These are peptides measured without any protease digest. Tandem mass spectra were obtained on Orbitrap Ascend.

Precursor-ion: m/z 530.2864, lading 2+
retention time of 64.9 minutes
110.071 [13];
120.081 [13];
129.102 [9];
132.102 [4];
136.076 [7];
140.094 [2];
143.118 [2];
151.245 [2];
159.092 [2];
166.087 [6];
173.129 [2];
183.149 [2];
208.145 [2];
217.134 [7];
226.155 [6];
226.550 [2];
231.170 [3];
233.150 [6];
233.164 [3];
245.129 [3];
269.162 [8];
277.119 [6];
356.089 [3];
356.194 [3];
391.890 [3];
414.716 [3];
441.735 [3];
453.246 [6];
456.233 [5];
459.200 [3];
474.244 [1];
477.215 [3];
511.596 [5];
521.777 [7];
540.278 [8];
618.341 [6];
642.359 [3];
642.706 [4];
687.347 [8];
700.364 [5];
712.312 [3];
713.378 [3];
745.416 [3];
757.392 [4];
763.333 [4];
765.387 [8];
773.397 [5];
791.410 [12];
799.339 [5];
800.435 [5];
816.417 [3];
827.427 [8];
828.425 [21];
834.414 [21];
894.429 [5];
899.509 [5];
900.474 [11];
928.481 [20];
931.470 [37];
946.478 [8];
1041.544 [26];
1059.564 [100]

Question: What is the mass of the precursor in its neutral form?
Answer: Applying (m/z − 1.00728) × 2 yields 1058.558 Da.

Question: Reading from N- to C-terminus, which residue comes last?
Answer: Residue: leucine or isoleucine (L/I).

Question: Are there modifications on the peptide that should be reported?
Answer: The answer is no.

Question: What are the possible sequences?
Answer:
1) KPFFSPSHI [0.99]

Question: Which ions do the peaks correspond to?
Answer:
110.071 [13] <Imm-H>;
120.081 [13] <Imm-F>;
129.102 [9] <?>;
132.102 [4] <y1>;
136.076 [7] <?>;
140.094 [2] <?>;
143.118 [2] <?>;
151.245 [2] <?>;
159.092 [2] <?>;
166.087 [6] <?>;
173.129 [2] <?>;
183.149 [2] <?>;
208.145 [2] <b2-H2O>;
217.134 [7] <?>;
226.155 [6] <b2>;
226.550 [2] <?>;
231.170 [3] <?>;
233.150 [6] <?>;
233.164 [3] <?>;
245.129 [3] <?>;
269.162 [8] <y2>;
277.119 [6] <?>;
356.089 [3] <?>;
356.194 [3] <y3>;
391.890 [3] <?>;
414.716 [3] <?>;
441.735 [3] <?>;
453.246 [6] <y4>;
456.233 [5] <?>;
459.200 [3] <?>;
474.244 [1] <?>;
477.215 [3] <?>;
511.596 [5] <?>;
521.777 [7] <precursor-NH3 2+>;
540.278 [8] <y5>;
618.341 [6] <?>;
642.359 [3] <?>;
642.706 [4] <?>;
687.347 [8] <y6>;
700.364 [5] <?>;
712.312 [3] <?>;
713.378 [3] <?>;
745.416 [3] <?>;
757.392 [4] <?>;
763.333 [4] <?>;
765.387 [8] <?>;
773.397 [5] <b7-H2O>;
791.410 [12] <b7>;
799.339 [5] <?>;
800.435 [5] <?>;
816.417 [3] <?>;
827.427 [8] <?>;
828.425 [21] <?>;
834.414 [21] <y7>;
894.429 [5] <?>;
899.509 [5] <?>;
900.474 [11] <?>;
928.481 [20] <?>;
931.470 [37] <y8>;
946.478 [8] <?>;
1041.544 [26] <?>;
1059.564 [100] <precursor>

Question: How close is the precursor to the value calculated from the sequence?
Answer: The calculated value is m/z 530.2847, and the resulting error is +3.1 ppm.

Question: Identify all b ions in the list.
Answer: b2 and b7.

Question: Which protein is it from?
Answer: Asporin (ASPN, Q9BXN1), residues 16 to 24.